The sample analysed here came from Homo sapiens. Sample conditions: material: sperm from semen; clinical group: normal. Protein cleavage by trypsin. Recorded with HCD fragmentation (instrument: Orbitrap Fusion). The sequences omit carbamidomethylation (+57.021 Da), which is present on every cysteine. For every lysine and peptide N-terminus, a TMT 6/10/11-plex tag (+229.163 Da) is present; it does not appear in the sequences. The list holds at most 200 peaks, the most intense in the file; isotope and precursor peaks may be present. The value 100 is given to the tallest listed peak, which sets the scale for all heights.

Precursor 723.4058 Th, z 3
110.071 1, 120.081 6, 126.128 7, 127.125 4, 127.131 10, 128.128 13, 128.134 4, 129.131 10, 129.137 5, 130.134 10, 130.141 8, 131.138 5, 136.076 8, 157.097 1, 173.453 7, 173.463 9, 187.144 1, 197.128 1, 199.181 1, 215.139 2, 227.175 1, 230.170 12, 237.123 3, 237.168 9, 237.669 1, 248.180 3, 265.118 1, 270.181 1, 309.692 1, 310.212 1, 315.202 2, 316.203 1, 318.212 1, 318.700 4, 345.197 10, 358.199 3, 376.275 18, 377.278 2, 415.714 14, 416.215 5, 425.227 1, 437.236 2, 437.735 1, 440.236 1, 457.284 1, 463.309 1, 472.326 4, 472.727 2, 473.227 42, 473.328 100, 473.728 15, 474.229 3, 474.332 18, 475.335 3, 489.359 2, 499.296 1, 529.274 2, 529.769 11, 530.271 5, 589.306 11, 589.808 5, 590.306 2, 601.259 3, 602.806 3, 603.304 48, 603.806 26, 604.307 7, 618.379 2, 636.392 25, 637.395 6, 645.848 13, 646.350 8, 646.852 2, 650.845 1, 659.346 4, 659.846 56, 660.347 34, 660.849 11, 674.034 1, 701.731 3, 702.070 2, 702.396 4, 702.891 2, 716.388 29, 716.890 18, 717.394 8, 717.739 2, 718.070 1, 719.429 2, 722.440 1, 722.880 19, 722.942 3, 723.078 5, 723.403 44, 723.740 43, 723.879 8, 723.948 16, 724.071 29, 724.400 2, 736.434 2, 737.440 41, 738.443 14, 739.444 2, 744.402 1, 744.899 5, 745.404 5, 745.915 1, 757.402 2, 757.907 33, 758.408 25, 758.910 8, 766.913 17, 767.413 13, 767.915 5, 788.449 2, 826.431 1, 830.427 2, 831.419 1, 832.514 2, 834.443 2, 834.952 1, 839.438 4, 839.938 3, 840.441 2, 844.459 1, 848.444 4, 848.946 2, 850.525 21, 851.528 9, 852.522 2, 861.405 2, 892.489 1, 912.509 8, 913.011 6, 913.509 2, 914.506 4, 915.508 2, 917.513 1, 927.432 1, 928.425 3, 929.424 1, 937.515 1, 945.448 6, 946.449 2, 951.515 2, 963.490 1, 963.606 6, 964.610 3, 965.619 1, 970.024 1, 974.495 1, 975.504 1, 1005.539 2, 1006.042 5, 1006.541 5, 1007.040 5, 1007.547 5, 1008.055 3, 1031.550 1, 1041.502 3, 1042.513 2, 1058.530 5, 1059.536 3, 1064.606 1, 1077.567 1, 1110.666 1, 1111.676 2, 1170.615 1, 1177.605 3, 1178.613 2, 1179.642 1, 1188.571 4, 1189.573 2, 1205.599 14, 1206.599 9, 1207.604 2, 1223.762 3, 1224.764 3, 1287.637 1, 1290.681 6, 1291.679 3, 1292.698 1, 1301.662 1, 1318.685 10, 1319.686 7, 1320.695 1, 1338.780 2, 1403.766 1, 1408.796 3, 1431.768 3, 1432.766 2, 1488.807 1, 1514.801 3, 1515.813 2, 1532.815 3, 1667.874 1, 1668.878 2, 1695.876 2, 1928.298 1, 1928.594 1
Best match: DVRDDDIFIITYPK
Est. probability: 99%
Runners-up: none in contention
Mods: only the fixed ones | Theoretical neutral mass: 2167.1931 Da | Error: +1.2 ppm | Share of listed intensity explained: 81% | Protein: Sulfotransferase 2B1 (SULT2B1, O00204) | Location: 57-70 | Peptide ends: one end was not made by the enzyme | Order not fixed by the main ion series: V2-D4
Fragment ions: 473.328 (y2) | 659.846 (b9²⁺) | 603.304 (b8²⁺) | 723.403 (p³⁺) | 723.740 (p³⁺ isotope) | 473.227 (b6²⁺) | 737.440 (y4) | 660.347 (b9²⁺ isotope) | 757.907 (b11-H2O²⁺) | 716.388 (b10²⁺) | 724.071 (p³⁺ 2nd isotope) | 603.806 (b8²⁺ isotope) | 758.408 (b11-H2O²⁺ isotope) | 636.392 (y3) | 850.525 (y5) | 376.275 (y1) | 474.332 (y2 isotope) | 716.890 (b10²⁺ isotope) | 766.913 (b11²⁺) | 473.728 (b6²⁺ isotope) | 1205.599 (b8) | 415.714 (b5²⁺) | 738.443 (y4 isotope) | 767.413 (b11²⁺ isotope) | 128.128 (reporter ion) | 230.170 (tag ion) | 529.769 (b7²⁺) | 660.849 (b9²⁺ 2nd isotope) | 1318.685 (b9) | 127.131 (reporter ion) | 129.131 (reporter ion) | 130.134 (reporter ion) | 345.197 (b1) | 1206.599 (b8 isotope) | 851.528 (y5 isotope) | 237.168 (y2²⁺) | 136.076 (immonium Y) | 912.509 (y13²⁺) | 717.394 (b10²⁺ 2nd isotope) | 758.910 (b11-H2O²⁺ 2nd isotope) | 130.141 (reporter ion) | 126.128 (reporter ion) | 1319.686 (b9 isotope) | 604.307 (b8²⁺ 2nd isotope) | 637.395 (y3 isotope) | 120.081 (immonium F) | 1290.681 (a9) | 945.448 (b6) | 913.011 (y13²⁺ isotope) | 963.606 (y6) | 1058.530 (b7) | 129.137 (reporter ion) | 767.915 (b11²⁺ 2nd isotope) | 530.271 (b7²⁺ isotope) | 131.138 (reporter ion) | 416.215 (b5²⁺ isotope) | 848.444 (b12²⁺) | 839.438 (b12-H2O²⁺) | 128.134 (reporter ion) | 127.125 (reporter ion) | 1188.571 (b8-NH3) | 318.700 (y3²⁺) | 1223.762 (y8) | 1291.679 (a9 isotope) | 1041.502 (b7-NH3) | 237.123 (TY-CO internal) | 839.938 (b12-H2O²⁺ isotope) | 928.425 (b6-NH3) | 1532.815 (b11) | 474.229 (b6²⁺ 2nd isotope) | 1059.536 (b7 isotope) | 358.199 (b4²⁺) | 1514.801 (b11-H2O) | 1431.768 (b10) | 1177.605 (a8) | 475.335 (y2 2nd isotope) | 964.610 (y6 isotope) | 1224.764 (y8 isotope) | 848.946 (b12²⁺ isotope) | 1668.878 (a12 isotope) | 739.444 (y4 2nd isotope) | 618.379 (y3-H2O) | 724.400 (p³⁺ 3rd isotope) | 1432.766 (b10 isotope) | 1695.876 (b12) | 377.278 (y1 isotope) | 840.441 (b12-H2O²⁺ 2nd isotope) | 1178.613 (a8 isotope) | 1189.573 (b8-NH3 isotope) | 719.429 (y4-H2O) | 913.509 (y13²⁺ 2nd isotope) | 830.427 (b5) | 1338.780 (y9) | 215.139 (IT internal) | 1042.513 (b7-NH3 isotope) | 1207.604 (b8 2nd isotope) | 1515.813 (b11-H2O isotope) | 946.449 (b6 isotope) | 832.514 (y5-H2O) | 227.175 (II internal) | 237.669 (y2²⁺ isotope) | 265.118 (TY internal) | 1667.874 (a12) | 199.181 (II-CO internal) | 1403.766 (a10) | 927.432 (b6-H2O) | 929.424 (b6-NH3 isotope) | 650.845 (b9-H2O²⁺) | 1110.666 (y7) | 197.128 (IT-H2O internal) | 187.144 (IT-CO internal) | 965.619 (y6 2nd isotope) | 1301.662 (b9-NH3) | 1320.695 (b9 2nd isotope)